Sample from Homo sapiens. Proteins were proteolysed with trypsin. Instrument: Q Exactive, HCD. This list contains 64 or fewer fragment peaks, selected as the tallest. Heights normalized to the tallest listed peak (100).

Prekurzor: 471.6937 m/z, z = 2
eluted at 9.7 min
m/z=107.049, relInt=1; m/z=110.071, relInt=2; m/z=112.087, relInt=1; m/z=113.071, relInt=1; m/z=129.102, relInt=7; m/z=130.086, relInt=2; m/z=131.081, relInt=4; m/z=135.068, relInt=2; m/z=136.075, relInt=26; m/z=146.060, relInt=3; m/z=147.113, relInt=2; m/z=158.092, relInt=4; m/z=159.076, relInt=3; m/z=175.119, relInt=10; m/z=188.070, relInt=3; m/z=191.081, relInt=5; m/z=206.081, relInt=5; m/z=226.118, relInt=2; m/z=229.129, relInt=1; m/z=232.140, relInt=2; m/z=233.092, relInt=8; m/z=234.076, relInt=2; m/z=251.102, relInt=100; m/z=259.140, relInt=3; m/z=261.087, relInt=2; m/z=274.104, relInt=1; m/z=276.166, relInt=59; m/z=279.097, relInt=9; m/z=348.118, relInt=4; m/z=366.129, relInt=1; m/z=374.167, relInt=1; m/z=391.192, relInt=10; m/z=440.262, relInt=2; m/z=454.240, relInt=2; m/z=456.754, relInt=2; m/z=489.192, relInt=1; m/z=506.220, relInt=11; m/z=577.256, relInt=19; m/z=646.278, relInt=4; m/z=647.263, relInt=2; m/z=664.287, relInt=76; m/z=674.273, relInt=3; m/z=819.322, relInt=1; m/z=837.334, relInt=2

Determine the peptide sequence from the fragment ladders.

The precursor's neutral mass is 941.373 Da, given m/z 471.6937 and charge 2+.

The y ladder begins at 19.018 (water plus a proton) and is read from the C-terminus:
y1 175.119: +156.101 = R
y2 276.166: +101.047 = T
y3 391.192: +115.026 = D
y4 506.220: +115.028 = D
y5 577.256: +71.036 = A
y6 664.287: +87.031 = S
From the last y ion to the whole peptide (MH+): 278.09 = maybe D + Y, or F + M, or M + M(+15.99); order not shown

Start at 1.007 (a proton) and follow the b series from the N-terminus:
b2 279.097: +278.090 = maybe D + Y, or F + M, or M + M(+15.99); order not shown
b3 366.129: +87.032 = S

These singly charged ions give only part of the sequence: (278.090 Da)SADDTR.

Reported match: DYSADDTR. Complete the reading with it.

Gap 278.090 -> DY (278.090)
Whole peptide: calculated 941.373 Da, measured 941.373.

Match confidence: 99%
Annotated peaks:
* 112.087 = imm(R-NH3)
* 131.081 = internal SA-CO
* 136.075 = imm(Y)
* 158.092 = y1-NH3
* 159.076 = internal SA
* 175.119 = y1
* 251.102 = a2
* 259.140 = y2-NH3
* 261.087 = b2-H2O
* 274.104 = internal SAD
* 276.166 = y2
* 279.097 = b2
* 348.118 = b3-H2O
* 366.129 = b3
* 374.167 = y3-NH3
* 391.192 = y3
* 489.192 = y4-NH3
* 506.220 = y4
* 577.256 = y5
* 646.278 = y6-H2O
* 647.263 = y6-NH3
* 664.287 = y6